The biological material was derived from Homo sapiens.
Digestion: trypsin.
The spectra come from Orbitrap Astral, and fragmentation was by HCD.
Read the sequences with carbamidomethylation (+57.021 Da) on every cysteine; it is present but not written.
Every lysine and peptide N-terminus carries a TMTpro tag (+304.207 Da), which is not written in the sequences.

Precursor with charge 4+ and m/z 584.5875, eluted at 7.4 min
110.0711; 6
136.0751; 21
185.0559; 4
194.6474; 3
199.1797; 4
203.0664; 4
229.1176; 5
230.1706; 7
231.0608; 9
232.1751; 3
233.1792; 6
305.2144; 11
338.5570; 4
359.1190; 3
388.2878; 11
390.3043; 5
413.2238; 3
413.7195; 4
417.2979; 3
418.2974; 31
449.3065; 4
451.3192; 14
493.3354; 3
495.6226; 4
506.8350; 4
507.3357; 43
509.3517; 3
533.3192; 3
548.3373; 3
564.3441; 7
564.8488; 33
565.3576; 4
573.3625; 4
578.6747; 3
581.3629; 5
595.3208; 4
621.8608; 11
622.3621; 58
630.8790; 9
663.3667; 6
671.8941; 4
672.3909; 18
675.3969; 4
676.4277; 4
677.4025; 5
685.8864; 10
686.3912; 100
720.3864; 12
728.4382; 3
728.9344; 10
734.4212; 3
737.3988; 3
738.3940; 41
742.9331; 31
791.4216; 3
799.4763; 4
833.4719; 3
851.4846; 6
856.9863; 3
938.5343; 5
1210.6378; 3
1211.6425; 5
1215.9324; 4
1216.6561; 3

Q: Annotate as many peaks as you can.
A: y1 (451.3192), y4 (738.3940), y5 (851.4846), b1 (418.2974), b2 (581.3629), b3++ (507.3357), b4++ (564.8488), b5++ (622.3621), b6++ (686.3912), b7++ (742.9331), b8++ (799.4763), b9++ (856.9863), y4-H2O (720.3864), y5-H2O (833.4719), y8-H2O++ (595.3208), b7-NH3++ (734.4212), a1 (390.3043), int(DD-CO) (203.0664), int(LD) (229.1176), int(DD) (231.0608), int(DDQ) (359.1190), int(KD) (548.3373), int(KDD) (663.3667), int(KDDQ) (791.4216), imm. Y (136.0751), whole tag (305.2144)

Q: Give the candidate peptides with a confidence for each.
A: LYKDDQLLDDGK 0.99